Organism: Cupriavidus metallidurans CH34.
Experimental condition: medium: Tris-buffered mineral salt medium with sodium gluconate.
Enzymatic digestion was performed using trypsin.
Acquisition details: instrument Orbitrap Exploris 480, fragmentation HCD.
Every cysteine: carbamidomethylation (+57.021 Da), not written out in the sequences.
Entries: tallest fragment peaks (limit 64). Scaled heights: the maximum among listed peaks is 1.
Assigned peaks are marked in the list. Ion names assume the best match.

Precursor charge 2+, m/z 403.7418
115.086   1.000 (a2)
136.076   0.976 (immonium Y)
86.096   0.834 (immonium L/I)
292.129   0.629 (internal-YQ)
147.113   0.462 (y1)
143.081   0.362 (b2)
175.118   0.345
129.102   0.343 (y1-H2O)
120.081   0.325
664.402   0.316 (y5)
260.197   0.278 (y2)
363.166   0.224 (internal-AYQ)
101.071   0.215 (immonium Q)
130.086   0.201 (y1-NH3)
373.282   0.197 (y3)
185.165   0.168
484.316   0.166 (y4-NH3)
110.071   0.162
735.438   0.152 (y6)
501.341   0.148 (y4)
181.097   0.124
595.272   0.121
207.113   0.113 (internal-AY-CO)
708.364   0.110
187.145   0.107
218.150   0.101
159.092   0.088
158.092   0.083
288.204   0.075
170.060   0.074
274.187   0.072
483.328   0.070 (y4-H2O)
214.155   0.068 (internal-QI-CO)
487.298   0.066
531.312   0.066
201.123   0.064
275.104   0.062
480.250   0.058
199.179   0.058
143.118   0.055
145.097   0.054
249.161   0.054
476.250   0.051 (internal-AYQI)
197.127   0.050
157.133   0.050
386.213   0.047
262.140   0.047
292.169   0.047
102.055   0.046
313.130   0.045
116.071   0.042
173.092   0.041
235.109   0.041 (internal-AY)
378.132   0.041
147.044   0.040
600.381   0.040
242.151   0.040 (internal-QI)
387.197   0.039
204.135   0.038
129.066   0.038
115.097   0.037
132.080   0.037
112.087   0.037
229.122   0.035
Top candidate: AAYQILK
Probability: 0.99
Next best: n/a
Modified residues: none | Elemental formula: C38H63N9O10 | Error: -0.9 ppm | Bond coverage: 6 of 6 | Source protein: Beta-lactamase (ampC, Q1LMH1) | Neutral mass: 805.469 Da | Residues whose order the peaks leave open: none